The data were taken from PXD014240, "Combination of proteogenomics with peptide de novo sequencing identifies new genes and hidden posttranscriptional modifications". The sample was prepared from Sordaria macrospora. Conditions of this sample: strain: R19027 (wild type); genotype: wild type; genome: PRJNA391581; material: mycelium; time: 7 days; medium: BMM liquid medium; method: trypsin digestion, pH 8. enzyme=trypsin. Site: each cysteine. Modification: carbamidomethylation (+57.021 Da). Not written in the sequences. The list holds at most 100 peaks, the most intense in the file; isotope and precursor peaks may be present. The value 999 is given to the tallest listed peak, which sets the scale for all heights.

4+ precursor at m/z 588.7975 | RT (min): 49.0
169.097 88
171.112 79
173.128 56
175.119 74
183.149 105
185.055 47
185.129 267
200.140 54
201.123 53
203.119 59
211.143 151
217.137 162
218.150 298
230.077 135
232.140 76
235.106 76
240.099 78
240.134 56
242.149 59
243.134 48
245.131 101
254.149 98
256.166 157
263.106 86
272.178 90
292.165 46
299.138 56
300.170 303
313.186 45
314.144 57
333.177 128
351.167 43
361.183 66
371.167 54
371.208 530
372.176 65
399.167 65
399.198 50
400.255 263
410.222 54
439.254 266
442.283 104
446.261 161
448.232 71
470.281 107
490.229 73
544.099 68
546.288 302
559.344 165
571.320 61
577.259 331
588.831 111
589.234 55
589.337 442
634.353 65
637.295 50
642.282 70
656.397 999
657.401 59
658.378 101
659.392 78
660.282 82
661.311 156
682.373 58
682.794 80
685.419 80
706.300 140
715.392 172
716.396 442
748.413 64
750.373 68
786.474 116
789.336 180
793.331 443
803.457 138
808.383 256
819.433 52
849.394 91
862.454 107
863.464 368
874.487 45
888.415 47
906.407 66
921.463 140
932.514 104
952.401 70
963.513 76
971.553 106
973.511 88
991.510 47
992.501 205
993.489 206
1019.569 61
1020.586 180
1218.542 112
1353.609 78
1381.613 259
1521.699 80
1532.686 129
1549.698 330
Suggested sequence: DNTGAEKLHDHYPAFPLIDAK (99%)
Molecular formula: C106H158N28O33; Calculated mass: 2351.1546 Da; Precursor mass error: +2.7 ppm; Bond coverage: 10 of 20; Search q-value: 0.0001; Protein match: Uncharacterized protein (SMACR_06385, A0A8S8ZIQ0); Protein positions: 93-113; Taxon: Sordaria macrospora
Peak identities: 200.140 = y2-H2O, 201.123 = y2-NH3, 218.150 = y2, 230.077 = b2, 333.177 = y3, 439.254 = int PLID, 446.261 = y4, 546.288 = y14(3+), 559.344 = y5, 656.397 = y6, 657.401 = y6 M+1, 682.794 = b12-NH3(2+), 803.457 = y7, 888.415 = b16-H2O(2+), 971.553 = y9, 1218.542 = b11, 1353.609 = a12, 1381.613 = b12, 1521.699 = a14, 1532.686 = b14-NH3, 1549.698 = b14
Another precursor seems to contribute: AIALFDPNTSK/2 at m/z 588.82, with 185.129 = b2, 256.166 = b3, 661.311 = y6, 808.383 = y7, 921.463 = y8, 992.501 = y9